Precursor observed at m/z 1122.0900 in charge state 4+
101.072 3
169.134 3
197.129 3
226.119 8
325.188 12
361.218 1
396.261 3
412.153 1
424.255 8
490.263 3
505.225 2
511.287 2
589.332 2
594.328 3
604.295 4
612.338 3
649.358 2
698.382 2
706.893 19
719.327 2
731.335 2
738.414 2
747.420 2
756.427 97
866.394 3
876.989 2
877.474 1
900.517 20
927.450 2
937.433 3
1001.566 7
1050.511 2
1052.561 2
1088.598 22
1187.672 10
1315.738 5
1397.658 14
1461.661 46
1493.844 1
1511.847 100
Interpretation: NC(cam)ELFEQLGEYKFQN(deam)ALLVRYTKKVPQVSTPTLVEVSR (very low, 25%); else NC(cam)ELFEQLGEYKFQNALLVRYTKKVPQVSTPTLVEVSR at M+1 (very low, 20%); else NC(cam)ELFEQ(deam)LGEYKFQNALLVRYTKKVPQVSTPTLVEVSR (very low, 15%); else NC(cam)ELFEQLGEYKFQ(deam)NALLVRYTKKVPQVSTPTLVEVSR (very low, 15%)
Precursor neutral mass: 4484.331 Da
Peaks accounted for, assuming the first: 1511.847 (y(14)), 756.427 (y(14)²⁺), 1088.598 (y(10)), 900.517 (y(8)), 706.893 (y(13)²⁺), 325.188 (internal-VPQ), 1187.672 (y(11)), 424.255 (internal-VPQV), 226.119 (internal-PQ), 1001.566 (y(9)), 101.072 (Q immonium), 197.129 (internal-VP), 169.134 (internal-VP-CO), 490.263 (y(4)), 649.358 (y(12)-H2O²⁺), 589.332 (y(5)), 698.382 (y(13)-NH3²⁺), 747.420 (y(14)-H2O²⁺), 361.218 (y(3)), 1493.844 (y(14)-H2O)

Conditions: The biological source of the sample is Homo sapiens. Precursor fragmentation: HCD.